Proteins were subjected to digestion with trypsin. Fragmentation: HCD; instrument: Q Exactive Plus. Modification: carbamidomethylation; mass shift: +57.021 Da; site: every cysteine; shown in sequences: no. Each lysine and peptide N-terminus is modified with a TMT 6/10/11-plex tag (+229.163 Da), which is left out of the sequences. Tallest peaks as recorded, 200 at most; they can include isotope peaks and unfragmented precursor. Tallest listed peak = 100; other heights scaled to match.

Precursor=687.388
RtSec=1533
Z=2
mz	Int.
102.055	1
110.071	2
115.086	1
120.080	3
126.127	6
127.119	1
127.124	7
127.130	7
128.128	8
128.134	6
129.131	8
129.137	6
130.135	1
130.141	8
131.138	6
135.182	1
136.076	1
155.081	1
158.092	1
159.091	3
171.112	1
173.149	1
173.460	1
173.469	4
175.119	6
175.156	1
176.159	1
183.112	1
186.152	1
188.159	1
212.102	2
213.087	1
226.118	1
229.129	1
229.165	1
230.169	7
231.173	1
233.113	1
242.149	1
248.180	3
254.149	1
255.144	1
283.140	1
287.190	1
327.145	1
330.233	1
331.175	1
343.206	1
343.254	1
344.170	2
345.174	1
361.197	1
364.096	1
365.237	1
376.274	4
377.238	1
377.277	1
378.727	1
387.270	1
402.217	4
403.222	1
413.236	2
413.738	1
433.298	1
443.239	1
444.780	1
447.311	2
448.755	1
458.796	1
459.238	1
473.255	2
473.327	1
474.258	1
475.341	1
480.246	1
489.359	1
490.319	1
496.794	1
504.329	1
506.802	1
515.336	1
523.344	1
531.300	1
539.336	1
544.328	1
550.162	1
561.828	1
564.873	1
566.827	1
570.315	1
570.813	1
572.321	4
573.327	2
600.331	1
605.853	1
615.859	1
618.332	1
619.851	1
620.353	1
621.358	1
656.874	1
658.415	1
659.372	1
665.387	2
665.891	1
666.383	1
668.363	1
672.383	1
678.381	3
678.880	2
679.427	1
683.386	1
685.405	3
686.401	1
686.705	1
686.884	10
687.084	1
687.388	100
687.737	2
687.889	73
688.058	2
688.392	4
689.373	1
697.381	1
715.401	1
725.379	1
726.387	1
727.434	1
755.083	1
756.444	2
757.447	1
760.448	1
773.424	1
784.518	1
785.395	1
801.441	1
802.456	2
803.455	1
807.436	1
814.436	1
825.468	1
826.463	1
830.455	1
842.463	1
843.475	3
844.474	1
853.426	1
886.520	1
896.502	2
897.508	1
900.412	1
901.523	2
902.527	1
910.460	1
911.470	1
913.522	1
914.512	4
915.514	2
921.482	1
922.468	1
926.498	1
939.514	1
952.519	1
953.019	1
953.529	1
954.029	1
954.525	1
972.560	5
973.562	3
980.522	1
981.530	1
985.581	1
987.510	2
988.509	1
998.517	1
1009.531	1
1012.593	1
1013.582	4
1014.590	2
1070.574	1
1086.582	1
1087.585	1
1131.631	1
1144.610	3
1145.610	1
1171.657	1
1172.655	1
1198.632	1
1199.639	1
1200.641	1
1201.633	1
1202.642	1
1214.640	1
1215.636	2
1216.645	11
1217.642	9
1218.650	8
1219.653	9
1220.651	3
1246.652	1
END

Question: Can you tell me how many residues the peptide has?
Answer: 11 amino acid residues.

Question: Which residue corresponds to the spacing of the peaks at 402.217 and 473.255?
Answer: The two peaks differ by 71.038; this matches alanine (A), residue mass 71.037.

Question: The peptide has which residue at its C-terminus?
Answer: R = arginine.

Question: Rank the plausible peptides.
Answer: GDAVLASAVWR
How sure: very high

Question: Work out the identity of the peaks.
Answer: 687.388: prec^2, 687.889: prec^2 isotope, 129.131: tag reporter, 128.128: tag reporter, 130.141: tag reporter, 230.169: whole tag, 127.130: tag reporter, 127.124: tag reporter, 128.134: tag reporter, 175.119: y1, 126.127: tag reporter, 131.138: tag reporter, 129.137: tag reporter, 972.560: y9, 1013.582: b9, 402.217: b2, 688.392: prec^2 2nd isotope, 914.512: b8, 572.321: b4, 678.381: prec-H2O^2, 685.405: b5, 843.475: b7, 973.562: y9 isotope, 159.091: W immonium, 802.456: y7, 756.444: b6, 678.880: prec-H2O^2 isotope, 896.502: b8-H2O, 344.170: y2-NH3, 473.255: b3, 915.514: b8 isotope, 1014.590: b9 isotope, 901.523: y8, 573.327: b4 isotope, 1087.585: y10, 825.468: b7-H2O, 689.373: y6, 287.190: b1, 544.328: a4, 844.474: b7 isotope, 897.508: b8-H2O isotope, 361.197: y2, 158.092: y1-NH3, 130.135: tag reporter, 803.455: y7 isotope, 985.581: a9, 757.447: b6 isotope, 902.527: y8 isotope, 443.239: y3-NH3, 886.520: a8, 231.173: whole tag isotope, 345.174: y2-NH3 isotope, 403.222: b2 isotope, 618.332: y5, 474.258: b3 isotope, 531.300: y4, 127.119: tag reporter

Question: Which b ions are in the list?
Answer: b1, b2, b3, b4, b5, b6, b7, b8 and b9.

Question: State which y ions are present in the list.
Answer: y1, y2, y4, y5, y6, y7, y8, y9 and y10.